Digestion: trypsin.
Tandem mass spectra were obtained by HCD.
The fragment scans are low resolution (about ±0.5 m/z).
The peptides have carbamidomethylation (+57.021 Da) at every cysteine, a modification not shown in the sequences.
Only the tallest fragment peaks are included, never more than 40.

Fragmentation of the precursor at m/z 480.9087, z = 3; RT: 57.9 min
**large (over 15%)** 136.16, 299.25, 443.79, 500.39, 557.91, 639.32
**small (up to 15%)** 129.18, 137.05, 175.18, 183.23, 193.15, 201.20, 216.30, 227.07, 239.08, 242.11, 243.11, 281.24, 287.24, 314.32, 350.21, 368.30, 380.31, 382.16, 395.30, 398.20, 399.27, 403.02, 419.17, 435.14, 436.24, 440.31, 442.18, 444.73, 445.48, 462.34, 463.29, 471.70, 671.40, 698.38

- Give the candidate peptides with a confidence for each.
  * YYDLPTDEIRR, 99%

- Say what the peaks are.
  imm. Y = 136.16, y1 = 175.18, y4 2+ = 287.24, a2 = 299.25, b6-H2O 2+ = 368.30, y6 2+ = 395.30, b3 = 442.18, y7 2+ = 443.79, y8 2+ = 500.39, y9 2+ = 557.91, y10 2+ = 639.32

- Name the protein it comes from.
  V-type ATP synthase subunit C (atpC, Q9RWH0), residues 338 to 348.

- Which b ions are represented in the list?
  b3.

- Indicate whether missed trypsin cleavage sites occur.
  After R10; 1 in total.